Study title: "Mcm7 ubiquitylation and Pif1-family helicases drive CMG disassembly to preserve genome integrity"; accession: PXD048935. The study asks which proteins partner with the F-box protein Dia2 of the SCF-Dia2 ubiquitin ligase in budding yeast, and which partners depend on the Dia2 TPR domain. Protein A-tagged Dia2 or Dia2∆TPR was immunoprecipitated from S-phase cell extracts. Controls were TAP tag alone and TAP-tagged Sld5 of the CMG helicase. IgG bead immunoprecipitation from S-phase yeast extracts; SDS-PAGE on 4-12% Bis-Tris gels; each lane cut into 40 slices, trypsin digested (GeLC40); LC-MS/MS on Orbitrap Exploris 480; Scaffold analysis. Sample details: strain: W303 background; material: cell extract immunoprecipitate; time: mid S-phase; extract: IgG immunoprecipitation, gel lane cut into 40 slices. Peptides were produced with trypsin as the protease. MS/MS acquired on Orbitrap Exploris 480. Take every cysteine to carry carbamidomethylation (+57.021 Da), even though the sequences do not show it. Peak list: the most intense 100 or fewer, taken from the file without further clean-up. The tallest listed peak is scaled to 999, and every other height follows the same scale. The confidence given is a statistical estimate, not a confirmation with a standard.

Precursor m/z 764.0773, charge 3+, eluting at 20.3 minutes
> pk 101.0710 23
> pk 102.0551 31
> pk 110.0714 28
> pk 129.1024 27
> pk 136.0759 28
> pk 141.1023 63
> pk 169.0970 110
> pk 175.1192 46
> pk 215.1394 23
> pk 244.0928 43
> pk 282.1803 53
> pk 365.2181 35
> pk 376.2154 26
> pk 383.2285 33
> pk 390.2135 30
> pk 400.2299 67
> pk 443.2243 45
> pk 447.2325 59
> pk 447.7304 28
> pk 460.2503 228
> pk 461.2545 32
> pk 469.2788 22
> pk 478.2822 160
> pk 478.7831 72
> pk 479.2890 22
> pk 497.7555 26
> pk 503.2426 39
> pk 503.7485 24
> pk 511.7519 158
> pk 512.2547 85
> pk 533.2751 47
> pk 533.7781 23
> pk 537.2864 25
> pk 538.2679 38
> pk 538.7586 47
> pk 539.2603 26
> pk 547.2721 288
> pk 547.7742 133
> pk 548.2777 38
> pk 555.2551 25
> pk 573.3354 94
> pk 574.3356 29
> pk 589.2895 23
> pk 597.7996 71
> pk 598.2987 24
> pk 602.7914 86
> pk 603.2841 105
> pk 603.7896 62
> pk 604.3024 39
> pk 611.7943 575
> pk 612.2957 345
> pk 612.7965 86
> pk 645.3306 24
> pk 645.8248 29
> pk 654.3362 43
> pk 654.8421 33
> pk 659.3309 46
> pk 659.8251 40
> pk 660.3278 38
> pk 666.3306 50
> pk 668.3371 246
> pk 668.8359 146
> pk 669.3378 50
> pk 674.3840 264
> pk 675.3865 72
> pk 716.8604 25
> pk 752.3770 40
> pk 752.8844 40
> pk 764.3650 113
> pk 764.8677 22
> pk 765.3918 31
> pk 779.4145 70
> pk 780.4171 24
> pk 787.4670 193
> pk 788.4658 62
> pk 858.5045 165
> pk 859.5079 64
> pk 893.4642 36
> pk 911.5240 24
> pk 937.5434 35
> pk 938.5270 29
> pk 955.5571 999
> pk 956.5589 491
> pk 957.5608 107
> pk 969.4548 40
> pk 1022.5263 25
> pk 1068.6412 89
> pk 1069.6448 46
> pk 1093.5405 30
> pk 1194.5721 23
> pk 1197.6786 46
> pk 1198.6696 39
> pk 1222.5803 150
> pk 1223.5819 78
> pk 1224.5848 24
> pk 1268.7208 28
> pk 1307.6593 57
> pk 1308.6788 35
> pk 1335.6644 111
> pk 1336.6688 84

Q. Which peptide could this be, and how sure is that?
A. RKDHEINEAELPALTLPTSR
ID confidence: very strong, 99%

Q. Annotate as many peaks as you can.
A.
175.1192,y1+
460.2503,y4+
573.3354,y5+
674.3840,y6+
787.4670,y7+
858.5045,y8+
955.5571,y9+
478.2822,y9++
1068.6412,y10+
1197.6786,y11+
1268.7208,y12+
400.2299,b3+
537.2864,b4+
666.3306,b5+
779.4145,b6+
390.2135,b6++
893.4642,b7+
447.2325,b7++
511.7519,b8++
1093.5405,b9+
547.2721,b9++
1222.5803,b10+
611.7943,b10++
1335.6644,b11+
668.3371,b11++
716.8604,b12++
752.3770,b13++
443.2243,y4-NH3+
937.5434,y9-H2O+
938.5270,y9-NH3+
469.2788,y9-H2O++
503.2426,b8-NH3++
538.2679,b9-H2O++
538.7586,b9-NH3++
602.7914,b10-H2O++
603.2841,b10-NH3++
659.3309,b11-H2O++
141.1023,internal PA-CO
169.0970,internal PA
215.1394,internal LT
244.0928,internal NE
282.1803,internal LPA
383.2285,internal PALT
102.0551,immonium E
110.0714,immonium H
447.7304,b7++ isotope
461.2545,y4+ isotope
478.7831,y9++ isotope
479.2890,y9++ 2nd isotope
503.7485,b8-NH3++ isotope
512.2547,b8++ isotope
539.2603,b9-NH3++ isotope
547.7742,b9++ isotope
548.2777,b9++ 2nd isotope
574.3356,y5+ isotope
603.7896,b10-NH3++ isotope
612.2957,b10++ isotope
612.7965,b10++ 2nd isotope
668.8359,b11++ isotope
669.3378,b11++ 2nd isotope
675.3865,y6+ isotope
752.8844,b13++ isotope
780.4171,b6+ isotope
788.4658,y7+ isotope
859.5079,y8+ isotope
956.5589,y9+ isotope
957.5608,y9+ 2nd isotope
1069.6448,y10+ isotope
1223.5819,b10+ isotope
1224.5848,b10+ 2nd isotope
1336.6688,b11+ isotope